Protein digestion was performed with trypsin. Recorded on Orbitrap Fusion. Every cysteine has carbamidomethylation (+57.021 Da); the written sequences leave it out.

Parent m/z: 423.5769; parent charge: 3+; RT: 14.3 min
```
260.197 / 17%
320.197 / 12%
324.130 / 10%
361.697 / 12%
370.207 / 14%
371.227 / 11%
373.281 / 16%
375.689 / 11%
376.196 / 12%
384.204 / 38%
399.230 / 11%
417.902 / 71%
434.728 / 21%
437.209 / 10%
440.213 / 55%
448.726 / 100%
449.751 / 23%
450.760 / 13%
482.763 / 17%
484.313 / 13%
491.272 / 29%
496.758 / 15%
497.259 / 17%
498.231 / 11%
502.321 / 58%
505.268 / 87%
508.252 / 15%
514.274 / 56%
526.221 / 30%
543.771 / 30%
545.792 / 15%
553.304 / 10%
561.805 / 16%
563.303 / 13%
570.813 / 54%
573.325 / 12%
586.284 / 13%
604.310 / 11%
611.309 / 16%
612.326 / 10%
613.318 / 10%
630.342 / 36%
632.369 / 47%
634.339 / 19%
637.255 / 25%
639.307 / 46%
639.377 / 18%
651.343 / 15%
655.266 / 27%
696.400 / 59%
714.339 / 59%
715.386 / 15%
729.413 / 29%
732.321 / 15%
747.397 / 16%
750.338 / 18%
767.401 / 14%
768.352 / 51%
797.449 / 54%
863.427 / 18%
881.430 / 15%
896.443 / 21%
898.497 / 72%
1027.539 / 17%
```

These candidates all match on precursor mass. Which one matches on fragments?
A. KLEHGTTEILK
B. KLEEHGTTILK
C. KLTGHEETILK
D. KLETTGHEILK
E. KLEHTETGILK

Answer: D
Number of matched b and y ions: 15 for A, 12 for B, 9 for C, 22 for D and 12 for E.

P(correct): 99%
Peak assignments:
y2 260.197
y5(2+) 320.197
int GHE 324.130
b3 371.227
y3 373.281
b7-17(2+) 375.689
b7(2+) 384.204
y7(2+) 399.230
precursor-17(3+) 417.902
b8-17(2+) 440.213
b8(2+) 448.726
y8(2+) 449.751
y4-18 484.313
b9-17(2+) 496.758
b9-17(2+) iso1 497.259
y4 502.321
b9(2+) 505.268
y9(2+) 514.274
b10(2+) 561.805
y10(2+) 570.813
b5 573.325
b6-18 612.326
b6-17 613.318
b6 630.342
y5 639.377
y6 696.400
b7 767.401
y7 797.449
b8 896.443
y8 898.497
y9 1027.539